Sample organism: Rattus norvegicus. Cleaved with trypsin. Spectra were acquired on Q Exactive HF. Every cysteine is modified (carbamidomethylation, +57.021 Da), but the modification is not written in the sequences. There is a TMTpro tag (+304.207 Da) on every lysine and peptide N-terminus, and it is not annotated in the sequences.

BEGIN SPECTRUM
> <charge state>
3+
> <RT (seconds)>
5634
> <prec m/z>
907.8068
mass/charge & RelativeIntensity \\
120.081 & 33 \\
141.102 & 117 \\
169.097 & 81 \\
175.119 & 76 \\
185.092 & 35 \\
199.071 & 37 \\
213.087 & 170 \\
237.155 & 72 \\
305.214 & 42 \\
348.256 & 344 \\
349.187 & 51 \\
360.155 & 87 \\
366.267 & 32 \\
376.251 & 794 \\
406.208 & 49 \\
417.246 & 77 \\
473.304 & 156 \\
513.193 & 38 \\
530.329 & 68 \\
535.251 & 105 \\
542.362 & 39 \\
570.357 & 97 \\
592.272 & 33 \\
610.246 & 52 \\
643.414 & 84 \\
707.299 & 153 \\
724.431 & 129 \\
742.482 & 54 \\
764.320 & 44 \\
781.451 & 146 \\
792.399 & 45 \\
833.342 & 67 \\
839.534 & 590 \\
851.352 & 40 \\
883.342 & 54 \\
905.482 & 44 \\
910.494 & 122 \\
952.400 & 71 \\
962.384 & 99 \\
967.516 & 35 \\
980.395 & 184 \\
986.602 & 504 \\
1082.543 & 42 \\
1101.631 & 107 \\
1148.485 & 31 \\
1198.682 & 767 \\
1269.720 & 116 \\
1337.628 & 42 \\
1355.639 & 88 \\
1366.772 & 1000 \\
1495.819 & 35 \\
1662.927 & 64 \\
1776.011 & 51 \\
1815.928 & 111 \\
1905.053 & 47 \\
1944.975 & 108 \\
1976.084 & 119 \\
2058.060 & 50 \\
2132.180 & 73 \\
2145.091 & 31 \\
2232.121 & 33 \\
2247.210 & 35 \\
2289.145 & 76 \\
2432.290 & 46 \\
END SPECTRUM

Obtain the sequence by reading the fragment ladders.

The uncharged mass of the precursor at m/z 907.8068 (3+) is 2720.399 Da.

y ladder, read from the C-terminal end, beginning with water plus a proton (19.018):
y1 175.119: +156.101 = R
y3 417.246: +242.127 = a gap consistent with E + L/I
y4 530.329: +113.083 = L/I
y5 643.414: +113.085 = L/I
y6 742.482: +99.068 = V
y7 839.534: +97.052 = P
y8 986.602: +147.068 = F
y9 1101.631: +115.029 = D
y10 1198.682: +97.051 = P
y11 1269.720: +71.038 = A
y12 1366.772: +97.052 = P
y13 1495.819: +129.047 = E
Whole peptide (MH+) minus the last y ion: 1225.59 = a gap of unknown composition

Reading the b ions from the N-terminus, with a proton (1.007) as the start:
b1 376.251: +375.244 = A with the terminal +304.21
b2 473.304: +97.053 = P
b3 570.357: +97.053 = P
b5 724.431: +154.074 = a gap consistent with G + P
b6 781.451: +57.020 = G
b7 910.494: +129.043 = E
b8 967.516: +57.022 = G
b9 1082.543: +115.027 = D
b? 1355.639: +273.096 = a gap consistent with C(+57.02) + L/I, or S + W

From b 1082.543, y 1495.819 and the neutral mass: 144.05 = a gap consistent with G + S

These steps get as far as APP{154.074}GEGD{144.05}EPAPDFPVLL{242.127}R, leaving the gaps open. Any L could be I.

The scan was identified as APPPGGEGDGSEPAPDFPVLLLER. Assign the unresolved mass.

PG accounts for the 154.074 gap (calc. 154.074).
GS accounts for the 144.05 gap (calc. 144.053).
LE accounts for the 242.127 gap (calc. 242.127).
Whole peptide: calculated 2720.398 Da, measured 2720.399.

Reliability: 99%
Ion assignments: {"y1+": 175.119, "y3+": 417.246, "y4+": 530.329, "y5+": 643.414, "y6+": 742.482, "y7+": 839.534, "y8+": 986.602, "y9+": 1101.631, "y10+": 1198.682, "y11+": 1269.720, "y12+": 1366.772, "y13+": 1495.819, "b1+": 376.251, "b2+": 473.304, "b3+": 570.357, "b5+": 724.431, "b6+": 781.451, "b7+": 910.494, "b8+": 967.516, "b9+": 1082.543, "b12+": 1355.639, "b12-H2O+": 1337.628, "a1+": 348.256, "a3+": 542.362, "int. PA-CO": 141.102, "int. PA": 169.097, "int. PD-CO": 185.092, "int. PD": 213.087, "int. PPPG": 349.187, "int. PDF": 360.155, "int. PPPGG": 406.208, "int. PGGEGD": 513.193, "int. PPPGGE": 535.251, "immonium F": 120.081, "cleaved tag": 305.214}